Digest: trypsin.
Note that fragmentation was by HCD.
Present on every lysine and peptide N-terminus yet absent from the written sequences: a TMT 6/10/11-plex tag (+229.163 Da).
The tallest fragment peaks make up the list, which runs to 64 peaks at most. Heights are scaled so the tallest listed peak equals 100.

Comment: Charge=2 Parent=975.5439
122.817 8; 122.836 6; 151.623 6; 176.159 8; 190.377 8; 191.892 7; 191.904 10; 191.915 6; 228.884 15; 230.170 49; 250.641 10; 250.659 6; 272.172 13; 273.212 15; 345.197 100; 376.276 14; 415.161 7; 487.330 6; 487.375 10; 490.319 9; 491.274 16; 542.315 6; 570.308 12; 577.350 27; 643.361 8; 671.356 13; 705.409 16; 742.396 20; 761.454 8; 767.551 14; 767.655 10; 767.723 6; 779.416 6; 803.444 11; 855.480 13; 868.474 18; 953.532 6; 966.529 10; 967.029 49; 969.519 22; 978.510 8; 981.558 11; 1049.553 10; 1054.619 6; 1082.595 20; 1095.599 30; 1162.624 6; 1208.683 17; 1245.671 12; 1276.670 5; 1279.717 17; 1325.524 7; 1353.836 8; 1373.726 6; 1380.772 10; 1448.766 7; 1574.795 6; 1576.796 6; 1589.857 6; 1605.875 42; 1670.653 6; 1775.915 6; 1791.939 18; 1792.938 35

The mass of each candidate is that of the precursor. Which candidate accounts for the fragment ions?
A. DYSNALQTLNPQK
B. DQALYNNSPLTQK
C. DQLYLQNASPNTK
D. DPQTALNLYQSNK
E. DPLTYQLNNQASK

Choose D, DPQTALNLYQSNK. Matched fragment ions of the b and y series: 5 for A, 5 for B, 5 for C, 22 for D and 5 for E.

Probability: 0.99
Marked peaks: b1 = 345.197; intact tag = 230.170; precursor-NH3++ = 967.029; y12 = 1605.875; y7 = 1095.599; y3 = 577.350; b7 = 969.519; b8 = 1082.595; b5 = 742.396; y5 = 868.474; y9 = 1279.717; y8 = 1208.683; y4 = 705.409; y1 = 376.276; b4 = 671.356; b6 = 855.480; b9 = 1245.671; b3 = 570.308; y6 = 981.558; y12++ = 803.444; precursor-H2O++ = 966.529; y10 = 1380.772; y2 = 490.319; a4 = 643.361; b10 = 1373.726; b12 = 1574.795; a3 = 542.315